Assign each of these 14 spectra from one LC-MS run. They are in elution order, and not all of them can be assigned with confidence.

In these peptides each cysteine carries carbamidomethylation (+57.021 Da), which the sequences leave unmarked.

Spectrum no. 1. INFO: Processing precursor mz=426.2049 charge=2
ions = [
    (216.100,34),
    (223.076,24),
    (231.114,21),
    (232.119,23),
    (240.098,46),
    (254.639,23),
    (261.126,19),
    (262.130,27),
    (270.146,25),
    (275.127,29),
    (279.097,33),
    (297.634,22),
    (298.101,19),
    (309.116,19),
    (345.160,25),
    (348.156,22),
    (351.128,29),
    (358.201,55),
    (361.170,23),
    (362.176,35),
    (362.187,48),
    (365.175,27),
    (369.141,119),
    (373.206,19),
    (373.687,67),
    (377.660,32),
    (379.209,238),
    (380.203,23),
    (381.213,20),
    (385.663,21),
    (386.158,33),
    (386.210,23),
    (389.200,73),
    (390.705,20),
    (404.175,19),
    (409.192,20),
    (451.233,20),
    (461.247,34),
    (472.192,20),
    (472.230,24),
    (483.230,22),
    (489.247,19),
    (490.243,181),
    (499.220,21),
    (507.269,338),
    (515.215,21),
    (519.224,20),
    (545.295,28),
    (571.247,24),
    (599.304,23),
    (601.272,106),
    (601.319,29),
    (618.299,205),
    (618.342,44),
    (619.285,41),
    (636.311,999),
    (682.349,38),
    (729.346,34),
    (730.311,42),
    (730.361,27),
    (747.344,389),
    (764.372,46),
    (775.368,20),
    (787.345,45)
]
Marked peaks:
- 216.100: b2
- 362.187: y3-NH3
- 373.687: y6-H2O++
- 379.209: y3
- 490.243: y4-NH3
- 507.269: y4
- 618.299: y5-H2O
- 619.285: y5-NH3
- 636.311: y5
- 747.344: y6-NH3
- 764.372: y6
Proposed peptide: SQEQFGR
Assignment confidence: 99%
Protein match: TetR-family transcriptional regulator (CCNA_03832, A0A0H3CE71)

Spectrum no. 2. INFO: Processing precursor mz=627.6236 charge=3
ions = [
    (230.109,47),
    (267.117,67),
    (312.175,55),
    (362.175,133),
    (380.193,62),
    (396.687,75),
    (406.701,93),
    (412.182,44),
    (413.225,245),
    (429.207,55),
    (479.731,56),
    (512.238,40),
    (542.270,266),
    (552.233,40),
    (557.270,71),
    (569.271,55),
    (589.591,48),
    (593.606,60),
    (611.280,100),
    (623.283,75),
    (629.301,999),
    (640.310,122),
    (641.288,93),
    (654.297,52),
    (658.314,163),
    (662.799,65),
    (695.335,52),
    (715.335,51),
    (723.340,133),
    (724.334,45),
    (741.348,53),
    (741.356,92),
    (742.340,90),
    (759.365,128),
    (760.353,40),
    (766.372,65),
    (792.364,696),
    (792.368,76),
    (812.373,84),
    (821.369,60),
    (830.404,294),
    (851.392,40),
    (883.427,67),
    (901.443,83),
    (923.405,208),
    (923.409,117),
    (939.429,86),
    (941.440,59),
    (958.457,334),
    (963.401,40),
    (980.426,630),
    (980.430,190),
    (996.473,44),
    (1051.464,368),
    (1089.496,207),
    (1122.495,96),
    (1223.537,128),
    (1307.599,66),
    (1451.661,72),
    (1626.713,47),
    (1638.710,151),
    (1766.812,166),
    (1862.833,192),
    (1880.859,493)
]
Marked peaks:
- 312.175: y2
- 396.687: y6++
- 406.701: b8-H2O++
- 412.182: b4-NH3
- 413.225: y3
- 429.207: b4
- 479.731: b10++
- 542.270: y4
- 557.270: b5
- 611.280: y5-H2O
- 629.301: y5
- 640.310: b6-H2O
- 641.288: b6-NH3
- 654.297: y12-NH3++
- 658.314: b6
- 662.799: y12++
- 741.356: b7-H2O
- 742.340: b7-NH3
- 759.365: b7
- 792.364: y6
- 830.404: b8
- 883.427: b9-H2O
- 901.443: b9
- 923.405: y7
- 941.440: b10-NH3
- 958.457: b10
- 963.401: y8-NH3
- 980.426: y8
- 1051.464: y9
- 1089.496: b11
- 1122.495: y10
- 1223.537: y11
- 1638.710: y15
- 1766.812: y16
- 1880.859: precursor
Proposed peptide: NKGEQTTAAGMYSETHR
Assignment confidence: 99%
Protein match: Bifunctional protein FolD (folD, B8H4A3)

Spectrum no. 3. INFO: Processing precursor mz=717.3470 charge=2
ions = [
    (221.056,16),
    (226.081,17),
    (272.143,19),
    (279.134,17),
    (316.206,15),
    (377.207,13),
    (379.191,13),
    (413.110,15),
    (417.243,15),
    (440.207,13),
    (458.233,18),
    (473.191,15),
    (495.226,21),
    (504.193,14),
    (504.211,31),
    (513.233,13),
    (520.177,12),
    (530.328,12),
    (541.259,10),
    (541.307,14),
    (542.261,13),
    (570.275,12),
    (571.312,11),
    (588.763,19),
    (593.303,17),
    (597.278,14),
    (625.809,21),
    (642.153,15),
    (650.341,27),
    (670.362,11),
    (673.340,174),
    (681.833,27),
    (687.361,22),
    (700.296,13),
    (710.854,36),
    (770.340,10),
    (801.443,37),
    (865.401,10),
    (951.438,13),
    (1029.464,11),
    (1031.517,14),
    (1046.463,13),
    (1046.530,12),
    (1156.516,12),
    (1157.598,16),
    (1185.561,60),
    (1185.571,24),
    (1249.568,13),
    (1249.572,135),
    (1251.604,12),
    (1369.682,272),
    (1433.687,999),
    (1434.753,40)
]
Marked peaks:
- 504.211: b5
- 673.340: y6
- 681.833: y12++
- 801.443: y7
- 1185.571: y11-CH4SO
- 1249.568: y11
- 1433.687: precursor
Proposed peptide: AIGM(ox)DEKPAQAMR
Assignment confidence: 90%
Protein match: Phosphate acyltransferase (plsX, Q9A8I5)

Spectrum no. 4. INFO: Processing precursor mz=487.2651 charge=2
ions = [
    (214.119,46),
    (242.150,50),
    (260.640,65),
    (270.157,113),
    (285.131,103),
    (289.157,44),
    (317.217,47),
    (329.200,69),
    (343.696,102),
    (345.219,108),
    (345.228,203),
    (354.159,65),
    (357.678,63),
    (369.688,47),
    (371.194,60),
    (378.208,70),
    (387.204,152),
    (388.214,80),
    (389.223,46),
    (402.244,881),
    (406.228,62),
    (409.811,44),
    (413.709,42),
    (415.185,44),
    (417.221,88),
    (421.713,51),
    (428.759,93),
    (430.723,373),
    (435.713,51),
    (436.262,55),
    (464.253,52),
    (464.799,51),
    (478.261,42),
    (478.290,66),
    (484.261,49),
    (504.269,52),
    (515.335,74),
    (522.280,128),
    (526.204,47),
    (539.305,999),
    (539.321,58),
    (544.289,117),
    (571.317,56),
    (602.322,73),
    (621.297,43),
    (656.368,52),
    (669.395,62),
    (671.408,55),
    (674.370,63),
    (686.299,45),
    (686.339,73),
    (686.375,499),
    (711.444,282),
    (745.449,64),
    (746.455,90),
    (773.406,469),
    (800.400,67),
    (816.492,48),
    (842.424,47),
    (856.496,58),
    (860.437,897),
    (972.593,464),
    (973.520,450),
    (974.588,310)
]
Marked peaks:
- 270.157: y5++
- 343.696: y6++
- 345.228: y3
- 378.208: y7-H2O++
- 387.204: y7++
- 402.244: y4
- 417.221: b4-H2O
- 421.713: y8-H2O++
- 430.723: y8++
- 478.261: precursor-H2O++
- 522.280: y5-NH3
- 539.305: y5
- 686.339: b7
- 686.375: y6
- 773.406: y7
- 842.424: y8-H2O
- 860.437: y8
- 973.520: precursor
Proposed peptide: LSSFHGGLR
Assignment confidence: 99%
Protein match: LytR/AlgR-family transcriptional regulator (CCNA_00586, A0A0H3C432)

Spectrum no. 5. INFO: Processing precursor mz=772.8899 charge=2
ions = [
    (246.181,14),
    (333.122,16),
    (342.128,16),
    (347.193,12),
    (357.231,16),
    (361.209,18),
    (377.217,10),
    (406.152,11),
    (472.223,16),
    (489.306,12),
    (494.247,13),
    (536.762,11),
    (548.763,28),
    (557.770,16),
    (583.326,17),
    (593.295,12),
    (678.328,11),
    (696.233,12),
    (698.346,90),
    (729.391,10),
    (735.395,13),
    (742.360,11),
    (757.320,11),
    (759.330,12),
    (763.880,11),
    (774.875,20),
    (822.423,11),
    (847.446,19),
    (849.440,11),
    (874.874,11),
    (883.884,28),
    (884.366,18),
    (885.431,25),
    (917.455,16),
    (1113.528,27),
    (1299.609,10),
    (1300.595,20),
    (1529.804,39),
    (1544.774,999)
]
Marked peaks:
- 246.181: y2
- 357.231: b3
- 361.209: y3
- 548.763: b9-NH3++
- 583.326: b5
- 698.346: b6
- 729.391: y12++
- 763.880: precursor-H2O++
- 847.446: y7
- 1113.528: b9
- 1299.609: b11
- 1544.774: precursor
Proposed peptide: SRLPEDWTQADVK
Assignment confidence: 90%
Protein match: Phytoene/squalene synthase family protein (CCNA_02066, A0A0H3CB12)

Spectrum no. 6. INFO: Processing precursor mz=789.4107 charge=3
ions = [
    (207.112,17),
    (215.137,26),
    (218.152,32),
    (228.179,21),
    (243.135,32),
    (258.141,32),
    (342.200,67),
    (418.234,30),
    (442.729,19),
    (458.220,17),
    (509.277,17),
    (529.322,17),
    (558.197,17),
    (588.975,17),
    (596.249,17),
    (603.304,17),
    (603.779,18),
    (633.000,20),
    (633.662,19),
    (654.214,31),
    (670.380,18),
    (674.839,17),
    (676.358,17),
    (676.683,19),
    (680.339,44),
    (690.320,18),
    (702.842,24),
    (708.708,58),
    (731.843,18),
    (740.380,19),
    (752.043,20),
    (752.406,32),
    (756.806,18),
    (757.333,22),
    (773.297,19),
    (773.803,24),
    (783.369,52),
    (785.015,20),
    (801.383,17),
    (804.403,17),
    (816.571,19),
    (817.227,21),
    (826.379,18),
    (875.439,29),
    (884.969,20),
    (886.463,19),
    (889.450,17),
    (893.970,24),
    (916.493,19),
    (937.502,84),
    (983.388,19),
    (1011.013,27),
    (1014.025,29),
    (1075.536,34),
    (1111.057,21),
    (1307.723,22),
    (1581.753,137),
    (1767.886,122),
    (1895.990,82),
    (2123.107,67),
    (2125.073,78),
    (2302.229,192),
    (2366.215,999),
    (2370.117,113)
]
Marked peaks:
- 215.137: a2
- 218.152: y2
- 243.135: b2
- 342.200: b3
- 418.234: y4
- 670.380: b6
- 708.708: y18+++
- 875.439: y15-H2O++
- 884.969: b15-NH3++
- 937.502: y8
- 1767.886: y15
- 1895.990: y16
- 2366.215: precursor
Proposed peptide: LEVEKAEIM(ox)EQIKEVYAEAK
Assignment confidence: 90%
Protein match: UPF0335 protein CCNA_03428 (CCNA_03428, B8H4R9)

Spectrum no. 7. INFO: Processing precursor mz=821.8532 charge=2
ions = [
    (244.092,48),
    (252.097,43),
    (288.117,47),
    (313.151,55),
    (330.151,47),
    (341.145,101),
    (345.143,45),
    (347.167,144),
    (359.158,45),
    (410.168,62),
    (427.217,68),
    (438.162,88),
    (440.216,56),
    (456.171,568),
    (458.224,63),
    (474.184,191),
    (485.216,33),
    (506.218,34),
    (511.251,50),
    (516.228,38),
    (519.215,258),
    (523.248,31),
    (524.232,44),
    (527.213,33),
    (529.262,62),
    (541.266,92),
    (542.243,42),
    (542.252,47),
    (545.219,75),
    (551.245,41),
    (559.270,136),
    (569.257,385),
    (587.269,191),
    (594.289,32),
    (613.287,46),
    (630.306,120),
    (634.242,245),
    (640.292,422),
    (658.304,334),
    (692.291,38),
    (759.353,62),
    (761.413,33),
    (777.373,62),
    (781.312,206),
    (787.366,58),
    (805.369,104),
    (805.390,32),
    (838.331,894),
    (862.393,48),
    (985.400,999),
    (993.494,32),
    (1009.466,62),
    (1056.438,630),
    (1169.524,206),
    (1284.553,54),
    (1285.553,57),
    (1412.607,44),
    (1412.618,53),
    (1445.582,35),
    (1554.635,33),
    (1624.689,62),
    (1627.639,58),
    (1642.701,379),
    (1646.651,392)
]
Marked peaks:
- 244.092: int(GAD)
- 288.117: b3
- 341.145: b4-H2O
- 345.143: int(TGAD)
- 347.167: y3
- 359.158: b4
- 456.171: b5-H2O
- 474.184: b5
- 519.215: y5
- 559.270: a6
- 569.257: b6-H2O
- 587.269: b6
- 630.306: a7
- 634.242: y6
- 640.292: b7-H2O
- 658.304: b7
- 777.373: a8
- 781.312: y7
- 787.366: b8-H2O
- 805.369: b8
- 838.331: y8
- 862.393: b9
- 985.400: y9
- 1009.466: b10
- 1056.438: y10
- 1169.524: y11
- 1284.553: y12
- 1285.553: y12 isotope
- 1412.607: y14
- 1642.701: precursor
Proposed peptide: ETGADLAFGFDGDGDR
Assignment confidence: 99%
Protein match: Phosphomannomutase/phosphoglucomutase (CCNA_02347, A0A0H3CAF5)

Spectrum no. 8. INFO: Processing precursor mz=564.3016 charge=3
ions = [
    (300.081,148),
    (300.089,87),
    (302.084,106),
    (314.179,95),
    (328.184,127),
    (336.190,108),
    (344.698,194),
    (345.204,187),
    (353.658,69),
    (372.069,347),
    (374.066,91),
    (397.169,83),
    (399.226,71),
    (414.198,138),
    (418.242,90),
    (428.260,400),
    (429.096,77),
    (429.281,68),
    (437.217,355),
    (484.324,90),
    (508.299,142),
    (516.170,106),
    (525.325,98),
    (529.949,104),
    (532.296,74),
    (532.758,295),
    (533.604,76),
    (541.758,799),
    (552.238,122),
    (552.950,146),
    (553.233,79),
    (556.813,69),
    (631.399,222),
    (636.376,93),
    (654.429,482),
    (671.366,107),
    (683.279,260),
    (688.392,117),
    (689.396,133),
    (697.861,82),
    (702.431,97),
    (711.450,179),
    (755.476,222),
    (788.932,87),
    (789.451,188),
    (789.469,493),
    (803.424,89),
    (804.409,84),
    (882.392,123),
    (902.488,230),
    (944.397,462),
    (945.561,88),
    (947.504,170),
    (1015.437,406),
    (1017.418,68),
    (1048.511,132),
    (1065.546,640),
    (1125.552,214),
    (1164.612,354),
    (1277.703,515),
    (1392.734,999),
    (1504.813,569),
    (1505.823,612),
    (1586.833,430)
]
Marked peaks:
- 336.190: y5-NH3++
- 344.698: y5++
- 397.169: b4-NH3
- 414.198: b4
- 508.299: y4-NH3
- 525.325: y4
- 671.366: y5-NH3
- 688.392: y5
- 788.932: y13++
- 803.424: y6
- 902.488: y7
- 1048.511: y8-NH3
- 1065.546: y8
- 1164.612: y9
- 1277.703: y10
- 1392.734: y11
- 1505.823: y12
Proposed peptide: NALDIVYVDYPRPR
Assignment confidence: 99%
Protein match: DUF3088 domain-containing protein (CCNA_00344, A0A0H3C5N4)

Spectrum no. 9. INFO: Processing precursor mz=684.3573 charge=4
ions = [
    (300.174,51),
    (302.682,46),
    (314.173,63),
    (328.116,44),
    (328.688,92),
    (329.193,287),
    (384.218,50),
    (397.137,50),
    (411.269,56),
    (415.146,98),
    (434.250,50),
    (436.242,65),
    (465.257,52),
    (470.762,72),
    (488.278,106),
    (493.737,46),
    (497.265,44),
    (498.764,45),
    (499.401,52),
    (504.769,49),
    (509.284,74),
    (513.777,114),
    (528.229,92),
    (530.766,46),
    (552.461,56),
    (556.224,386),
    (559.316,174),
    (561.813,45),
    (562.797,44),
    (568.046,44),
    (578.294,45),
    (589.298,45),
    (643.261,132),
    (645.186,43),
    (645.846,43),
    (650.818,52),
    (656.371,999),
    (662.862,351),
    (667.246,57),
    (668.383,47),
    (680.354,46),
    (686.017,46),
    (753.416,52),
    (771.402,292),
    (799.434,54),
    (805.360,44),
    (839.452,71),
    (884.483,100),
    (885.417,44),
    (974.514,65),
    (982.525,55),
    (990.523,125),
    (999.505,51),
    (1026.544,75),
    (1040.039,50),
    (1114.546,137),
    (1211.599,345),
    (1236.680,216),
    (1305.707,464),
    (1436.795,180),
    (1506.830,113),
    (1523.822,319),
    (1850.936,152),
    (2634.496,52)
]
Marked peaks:
- 314.173: int(AIE)
- 328.116: int(PDD)
- 328.688: y6++
- 384.218: b7++
- 415.146: int(SPDD)
- 488.278: y4
- 504.769: b10-H2O++
- 513.777: b10++
- 556.224: int(PDDLD)
- 559.316: y5
- 656.371: y6
- 753.416: b15-H2O++
- 771.402: y7
- 884.483: y8
- 982.525: b19++
- 999.505: y9
- 1026.544: b10
- 1040.039: b20++
- 1114.546: y10
- 1211.599: y11
- 1236.680: b12
- 1305.707: b13-H2O
- 1436.795: b14
- 1523.822: b15
- 1850.936: b18
Proposed peptide: KIAM(ox)HVAATSPLSLSPDDLDPAAIER
Assignment confidence: 90%
Protein match: Elongation factor Ts (tsf, B8GWS2)

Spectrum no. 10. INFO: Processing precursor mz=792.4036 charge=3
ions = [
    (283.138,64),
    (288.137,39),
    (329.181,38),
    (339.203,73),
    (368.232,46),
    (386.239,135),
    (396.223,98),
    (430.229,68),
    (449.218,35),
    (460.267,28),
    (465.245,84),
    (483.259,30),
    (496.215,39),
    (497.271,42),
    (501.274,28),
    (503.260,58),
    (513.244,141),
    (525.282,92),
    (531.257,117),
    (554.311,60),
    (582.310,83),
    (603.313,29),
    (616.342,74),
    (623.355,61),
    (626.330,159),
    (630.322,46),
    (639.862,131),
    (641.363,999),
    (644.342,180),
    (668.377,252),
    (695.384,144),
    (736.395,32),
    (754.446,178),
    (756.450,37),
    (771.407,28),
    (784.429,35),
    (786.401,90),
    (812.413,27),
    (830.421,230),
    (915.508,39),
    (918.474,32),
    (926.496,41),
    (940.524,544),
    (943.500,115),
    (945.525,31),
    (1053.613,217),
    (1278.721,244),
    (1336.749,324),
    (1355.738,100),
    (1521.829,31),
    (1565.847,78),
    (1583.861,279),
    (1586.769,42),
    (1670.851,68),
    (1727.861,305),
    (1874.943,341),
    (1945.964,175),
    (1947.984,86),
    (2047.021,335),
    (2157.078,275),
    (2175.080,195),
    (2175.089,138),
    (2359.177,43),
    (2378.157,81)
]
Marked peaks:
- 329.181: b3
- 430.229: b4
- 460.267: y3
- 483.259: b5-H2O
- 501.274: b5
- 630.322: b6-H2O
- 771.407: y14++
- 786.401: precursor-H2O+++
- 1355.738: y12
- 1670.851: y15
- 1727.861: y16
- 1874.943: y17
- 1945.964: y18
- 2047.021: y19
- 2157.078: y20-H2O
- 2175.080: y20
Proposed peptide: TVQTAFGEADNALVQLAADERR
Assignment confidence: 90%
Protein match: Outer membrane protein oprM (CCNA_03299, A0A0H3CB93)
Looks chimeric with: TFGPGAIWIPASPAAK [z=2] - y4 386.239, b6 531.257, y7 641.363, b7 644.342, y8 754.446, b8 830.421, y9 940.524, b9 943.500, y10 1053.613, y13 1278.721

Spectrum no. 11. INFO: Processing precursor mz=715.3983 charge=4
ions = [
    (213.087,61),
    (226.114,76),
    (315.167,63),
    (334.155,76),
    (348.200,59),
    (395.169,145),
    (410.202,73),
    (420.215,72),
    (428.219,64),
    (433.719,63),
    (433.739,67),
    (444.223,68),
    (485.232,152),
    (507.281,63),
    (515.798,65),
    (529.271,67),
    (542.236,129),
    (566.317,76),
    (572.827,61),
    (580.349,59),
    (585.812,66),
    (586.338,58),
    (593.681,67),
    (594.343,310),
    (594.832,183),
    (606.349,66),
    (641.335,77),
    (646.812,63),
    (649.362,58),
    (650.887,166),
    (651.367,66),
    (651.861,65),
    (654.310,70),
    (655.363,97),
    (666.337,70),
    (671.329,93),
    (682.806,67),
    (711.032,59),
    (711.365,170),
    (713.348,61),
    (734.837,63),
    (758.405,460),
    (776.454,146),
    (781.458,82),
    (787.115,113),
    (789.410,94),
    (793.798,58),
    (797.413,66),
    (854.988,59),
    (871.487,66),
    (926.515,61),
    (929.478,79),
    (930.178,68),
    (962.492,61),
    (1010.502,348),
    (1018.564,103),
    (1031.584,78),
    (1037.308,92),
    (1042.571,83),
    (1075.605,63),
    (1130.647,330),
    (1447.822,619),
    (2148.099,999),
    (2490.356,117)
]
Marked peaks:
- 315.167: int(TGVG)
- 428.219: int(DPSK)
- 485.232: b5
- 580.349: int(PSKPIG)
- 585.812: y12-NH3++
- 594.343: y12++
- 641.335: b13-NH3++
- 650.887: y13++
- 776.454: y7
- 797.413: b8
- 926.515: y18++
- 1031.584: y20++
- 1130.647: y11
- 1447.822: y14
Proposed peptide: AGLQDPSKPIGSFLFLGPTGVGKTELTK
Assignment confidence: 90%
Protein match: Chaperone protein ClpB (clpB, Q9A9T4)

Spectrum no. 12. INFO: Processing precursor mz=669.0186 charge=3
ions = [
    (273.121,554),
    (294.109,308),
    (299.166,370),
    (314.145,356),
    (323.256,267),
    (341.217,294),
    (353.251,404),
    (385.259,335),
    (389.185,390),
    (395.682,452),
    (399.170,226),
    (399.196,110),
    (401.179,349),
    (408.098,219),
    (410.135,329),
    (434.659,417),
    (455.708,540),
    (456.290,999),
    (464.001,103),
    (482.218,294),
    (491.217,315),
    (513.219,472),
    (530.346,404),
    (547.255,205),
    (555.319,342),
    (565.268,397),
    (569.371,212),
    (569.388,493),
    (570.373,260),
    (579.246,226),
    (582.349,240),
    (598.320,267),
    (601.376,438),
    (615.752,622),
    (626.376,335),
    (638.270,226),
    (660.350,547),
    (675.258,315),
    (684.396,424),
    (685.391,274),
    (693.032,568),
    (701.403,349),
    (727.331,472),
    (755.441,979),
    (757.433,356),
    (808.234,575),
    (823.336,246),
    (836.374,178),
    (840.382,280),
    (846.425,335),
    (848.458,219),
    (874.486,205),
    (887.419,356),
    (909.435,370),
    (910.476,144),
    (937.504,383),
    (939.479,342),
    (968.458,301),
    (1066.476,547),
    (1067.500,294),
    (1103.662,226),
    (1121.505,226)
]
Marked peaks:
- 385.259: y3
- 456.290: y4
- 569.371: y5
- 684.396: y6
- 755.441: y7
- 848.458: y17-H2O++
- 1066.476: b10
Proposed peptide: YQFSQANAGVALADIALPR
Assignment confidence: 90%
Protein match: Alpha2 macroglobulin domain-containing extracellular protein (CCNA_03686, A0A0H3CDR9)

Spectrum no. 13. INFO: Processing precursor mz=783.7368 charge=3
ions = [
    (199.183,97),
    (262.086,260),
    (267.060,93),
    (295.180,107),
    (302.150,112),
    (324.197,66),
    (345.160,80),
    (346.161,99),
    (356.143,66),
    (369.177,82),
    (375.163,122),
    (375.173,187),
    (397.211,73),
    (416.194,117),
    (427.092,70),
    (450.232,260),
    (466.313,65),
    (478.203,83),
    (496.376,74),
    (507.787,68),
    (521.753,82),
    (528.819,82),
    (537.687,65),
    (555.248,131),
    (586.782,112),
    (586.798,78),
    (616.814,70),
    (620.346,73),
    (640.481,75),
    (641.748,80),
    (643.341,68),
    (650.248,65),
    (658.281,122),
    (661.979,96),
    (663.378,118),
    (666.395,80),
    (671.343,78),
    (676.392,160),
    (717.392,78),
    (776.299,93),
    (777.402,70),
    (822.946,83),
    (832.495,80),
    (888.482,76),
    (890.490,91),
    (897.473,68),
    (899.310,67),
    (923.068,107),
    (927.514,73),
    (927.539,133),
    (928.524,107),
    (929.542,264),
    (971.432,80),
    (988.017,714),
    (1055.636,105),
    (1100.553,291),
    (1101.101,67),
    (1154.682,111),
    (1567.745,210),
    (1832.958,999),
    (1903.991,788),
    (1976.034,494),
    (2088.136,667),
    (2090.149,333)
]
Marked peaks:
- 262.086: b2
- 345.160: int(CLA)
- 375.173: b3
- 416.194: int(CLAA)
- 717.392: y6
- 822.946: y14++
- 888.482: y15++
- 927.514: y8
- 988.017: y18++
- 1055.636: y9
- 1154.682: y10
- 1832.958: y16
- 1903.991: y17
- 2088.136: y19
Proposed peptide: TCLAAGMDDFLVKPLTQEALR
Assignment confidence: 99%
Protein match: histidine kinase (shkA, A0A0H3C5A3)

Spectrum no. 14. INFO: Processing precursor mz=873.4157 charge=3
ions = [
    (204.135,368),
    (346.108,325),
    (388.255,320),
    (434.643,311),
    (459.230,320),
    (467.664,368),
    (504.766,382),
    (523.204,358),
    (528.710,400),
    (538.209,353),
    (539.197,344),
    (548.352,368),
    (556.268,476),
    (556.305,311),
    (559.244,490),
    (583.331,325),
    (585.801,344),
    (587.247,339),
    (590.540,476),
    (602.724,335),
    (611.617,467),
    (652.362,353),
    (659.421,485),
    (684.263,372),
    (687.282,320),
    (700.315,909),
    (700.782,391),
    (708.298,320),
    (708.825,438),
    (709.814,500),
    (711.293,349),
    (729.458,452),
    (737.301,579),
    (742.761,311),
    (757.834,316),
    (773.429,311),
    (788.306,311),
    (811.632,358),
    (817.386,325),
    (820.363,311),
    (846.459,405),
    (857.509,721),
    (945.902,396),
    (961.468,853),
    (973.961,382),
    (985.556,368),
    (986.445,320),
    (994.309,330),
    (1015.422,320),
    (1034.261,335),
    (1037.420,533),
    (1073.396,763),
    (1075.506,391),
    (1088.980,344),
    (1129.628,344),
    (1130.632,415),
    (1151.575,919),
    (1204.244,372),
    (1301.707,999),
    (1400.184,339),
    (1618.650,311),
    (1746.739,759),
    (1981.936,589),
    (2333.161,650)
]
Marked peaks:
- 204.135: y2
- 556.305: y11-H2O++
- 729.458: y7
- 773.429: y15++
- 857.509: y8
- 985.556: y9
- 1073.396: b10
- 1129.628: y11
- 1130.632: y11 isotope
- 1301.707: y13
Proposed peptide: DGM(ox)PCGPDNIMLTAGSQQALDLIGK
Assignment confidence: 80%
Alternative assignments: DGMPCGPDNIM(ox)LTAGSQQALDLIGK [10%]
The doubt is over which residue is modified.
Protein match: Aminotransferase class I family protein (CCNA_02244, A0A0H3C9C3)

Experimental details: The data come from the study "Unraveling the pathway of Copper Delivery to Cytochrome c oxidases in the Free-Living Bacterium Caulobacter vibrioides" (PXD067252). Species of origin: Caulobacter vibrioides NA1000. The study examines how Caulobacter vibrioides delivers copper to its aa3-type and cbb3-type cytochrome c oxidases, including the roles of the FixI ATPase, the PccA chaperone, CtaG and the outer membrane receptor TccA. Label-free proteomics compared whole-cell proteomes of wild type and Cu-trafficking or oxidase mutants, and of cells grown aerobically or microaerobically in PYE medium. The sample: strain: NA1000; material: whole cells. The protease here was trypsin. Spectra from timsTOF Pro.